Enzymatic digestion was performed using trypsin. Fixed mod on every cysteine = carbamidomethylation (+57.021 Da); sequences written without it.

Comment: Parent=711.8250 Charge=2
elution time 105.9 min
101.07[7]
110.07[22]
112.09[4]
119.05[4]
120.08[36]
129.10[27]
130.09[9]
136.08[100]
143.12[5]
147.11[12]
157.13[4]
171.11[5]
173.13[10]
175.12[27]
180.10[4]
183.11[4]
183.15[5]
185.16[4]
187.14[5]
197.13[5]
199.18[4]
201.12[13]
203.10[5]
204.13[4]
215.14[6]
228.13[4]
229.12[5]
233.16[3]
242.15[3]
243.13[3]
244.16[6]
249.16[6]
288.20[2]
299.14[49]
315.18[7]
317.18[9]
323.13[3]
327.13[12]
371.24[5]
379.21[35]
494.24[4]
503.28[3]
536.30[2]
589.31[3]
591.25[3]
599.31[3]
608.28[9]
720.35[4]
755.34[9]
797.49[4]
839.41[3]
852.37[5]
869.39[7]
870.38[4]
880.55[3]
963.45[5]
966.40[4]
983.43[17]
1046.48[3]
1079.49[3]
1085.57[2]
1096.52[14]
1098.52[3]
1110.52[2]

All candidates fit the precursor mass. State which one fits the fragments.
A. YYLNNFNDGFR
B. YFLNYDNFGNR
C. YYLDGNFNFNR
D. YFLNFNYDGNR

Choose A, YYLNNFNDGFR. Matched ions (b and y): 9 for A, 1 for B, 4 for C and 1 for D.

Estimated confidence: 99%
Peaks accounted for: 112.09 -> R-NH3 immonium, 120.08 -> F immonium, 136.08 -> Y immonium, 175.12 -> y1, 228.13 -> internal LN, 299.14 -> a2, 327.13 -> b2, 379.21 -> y3, 494.24 -> y4, 591.25 -> y5-NH3, 608.28 -> y5, 755.34 -> y6, 852.37 -> y7-NH3, 869.39 -> y7, 966.40 -> y8-NH3, 983.43 -> y8, 1079.49 -> y9-NH3, 1096.52 -> y9